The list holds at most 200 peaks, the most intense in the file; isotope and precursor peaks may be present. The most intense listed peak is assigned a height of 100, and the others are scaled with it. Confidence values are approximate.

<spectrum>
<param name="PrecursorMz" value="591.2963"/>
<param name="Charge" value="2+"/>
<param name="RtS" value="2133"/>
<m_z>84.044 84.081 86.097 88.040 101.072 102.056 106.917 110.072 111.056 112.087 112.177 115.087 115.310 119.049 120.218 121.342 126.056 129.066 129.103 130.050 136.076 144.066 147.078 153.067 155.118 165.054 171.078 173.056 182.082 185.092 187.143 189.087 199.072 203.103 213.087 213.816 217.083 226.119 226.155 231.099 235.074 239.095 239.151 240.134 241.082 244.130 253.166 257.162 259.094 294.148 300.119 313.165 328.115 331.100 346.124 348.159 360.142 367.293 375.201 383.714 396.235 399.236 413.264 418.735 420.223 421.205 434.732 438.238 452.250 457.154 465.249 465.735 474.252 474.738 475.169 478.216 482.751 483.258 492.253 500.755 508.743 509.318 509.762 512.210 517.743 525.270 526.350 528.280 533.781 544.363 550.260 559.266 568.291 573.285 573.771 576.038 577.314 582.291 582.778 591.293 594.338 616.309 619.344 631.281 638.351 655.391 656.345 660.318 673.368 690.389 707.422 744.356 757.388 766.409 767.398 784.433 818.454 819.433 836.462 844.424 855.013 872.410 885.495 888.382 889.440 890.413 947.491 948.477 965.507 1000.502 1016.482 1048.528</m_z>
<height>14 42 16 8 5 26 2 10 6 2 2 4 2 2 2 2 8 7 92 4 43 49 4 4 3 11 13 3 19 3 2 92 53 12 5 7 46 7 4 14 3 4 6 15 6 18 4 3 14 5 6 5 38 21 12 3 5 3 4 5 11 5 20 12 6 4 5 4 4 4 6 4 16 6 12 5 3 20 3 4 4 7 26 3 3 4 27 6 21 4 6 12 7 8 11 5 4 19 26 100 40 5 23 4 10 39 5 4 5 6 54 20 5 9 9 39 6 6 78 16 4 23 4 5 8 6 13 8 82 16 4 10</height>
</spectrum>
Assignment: DTEELRQKY
Estimated confidence: 99%
Other contenders: none
Formula: C50H80N14O19 | Intensity explained: 63% | Bond coverage: 8 of 8 | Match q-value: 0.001 | Organism: Homo sapiens
Labelled peaks:
* 84.044 = imm E-H2O
* 84.081 = imm K-NH3
* 86.097 = imm L/I
* 88.040 = a1
* 101.072 = imm Q
* 102.056 = imm E
* 112.087 = imm R-NH3
* 136.076 = imm Y
* 182.082 = y1
* 189.087 = a2
* 199.072 = b2-H2O
* 203.103 = int TE-CO
* 213.087 = int TE-H2O
* 217.083 = b2
* 231.099 = int TE
* 241.082 = int EE-H2O
* 257.162 = int QK
* 259.094 = int EE
* 328.115 = b3-H2O
* 346.124 = b3
* 360.142 = int TEE
* 399.236 = int ELR
* 413.264 = int RQK
* 418.735 = y6++
* 420.223 = y3-H2O
* 421.205 = y3-NH3
* 438.238 = y3
* 457.154 = b4-H2O
* 474.252 = y7-H2O++
* 474.738 = y7-NH3++
* 475.169 = b4
* 483.258 = y7++
* 492.253 = b8-NH3++
* 500.755 = b8++
* 525.270 = y8-NH3++
* 526.350 = int LRQK
* 528.280 = int EELR
* 533.781 = y8++
* 577.314 = y4-NH3
* 582.291 = p-H2O++
* 582.778 = p-NH3++
* 591.293 = p++
* 594.338 = y4
* 690.389 = y5-NH3
* 707.422 = y5
* 744.356 = b6
* 818.454 = y6-H2O
* 819.433 = y6-NH3
* 836.462 = y6
* 844.424 = a7
* 872.410 = b7
* 947.491 = y7-H2O
* 948.477 = y7-NH3
* 965.507 = y7
* 1000.502 = b8

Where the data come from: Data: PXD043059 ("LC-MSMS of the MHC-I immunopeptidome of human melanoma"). organism=Homo sapiens. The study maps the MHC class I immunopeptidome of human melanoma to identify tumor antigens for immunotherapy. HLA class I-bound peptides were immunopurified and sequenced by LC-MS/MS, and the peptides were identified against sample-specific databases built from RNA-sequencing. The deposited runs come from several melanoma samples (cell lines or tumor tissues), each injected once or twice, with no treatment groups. Conditions of this sample: extract: MHC class I immunoprecipitated peptides. Keep in mind that nobody digested this sample with a protease before measuring it. Data acquired on orbitrap.